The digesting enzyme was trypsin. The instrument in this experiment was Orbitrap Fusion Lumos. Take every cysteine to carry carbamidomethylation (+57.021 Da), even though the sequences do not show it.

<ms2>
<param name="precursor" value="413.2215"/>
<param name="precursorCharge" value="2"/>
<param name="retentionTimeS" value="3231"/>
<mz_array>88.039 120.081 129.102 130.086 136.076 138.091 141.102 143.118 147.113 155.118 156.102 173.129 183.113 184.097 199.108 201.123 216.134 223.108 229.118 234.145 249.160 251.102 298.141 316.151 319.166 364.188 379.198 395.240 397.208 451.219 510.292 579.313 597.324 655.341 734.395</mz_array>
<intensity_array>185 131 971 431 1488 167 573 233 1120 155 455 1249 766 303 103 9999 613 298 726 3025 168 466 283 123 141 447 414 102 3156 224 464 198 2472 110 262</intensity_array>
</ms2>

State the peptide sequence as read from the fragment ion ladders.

Precursor record: m/z 413.2215 | charge 2+ | neutral mass 824.428 Da.

Beginning at water plus a proton (19.018), read the y ions from the C-terminus:
y1 147.113: +128.095 = K
y2 234.145: +87.032 = S
y3 397.208: +163.063 = Y
y4 510.292: +113.084 = L/I
y5 597.324: +87.032 = S
Step from the last y ion to MH+: 228.11 = a gap that could be D + L/I, or E + V, or M + P

b ladder from the N-terminus, baseline proton = 1.007:
b2 229.118: +228.111 = a gap that could be D + L/I, or E + V, or M + P
b3 316.151: +87.033 = S

What the steps support is <228.111>SLYSK; they leave the rest open. L is written for L/I.

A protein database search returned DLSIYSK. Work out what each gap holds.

DL accounts for the 228.111 gap (calc. 228.111).
Its calculated mass is 824.428 Da, and the precursor gives 824.428.

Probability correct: 0.99
Fragment annotation:
- 147.11: y1
- 234.15: y2
- 397.21: y3
- 510.29: y4
- 597.32: y5
- 229.12: b2
- 316.15: b3
- 129.10: y1-H2O
- 130.09: y1-NH3
- 216.13: y2-H2O
- 379.20: y3-H2O
- 579.31: y5-H2O
- 298.14: b3-H2O
- 88.04: a1
- 201.12: a2
- 223.11: internal YS-CO
- 251.10: internal YS
- 364.19: internal SIY
- 451.22: internal SIYS
- 136.08: Imm-Y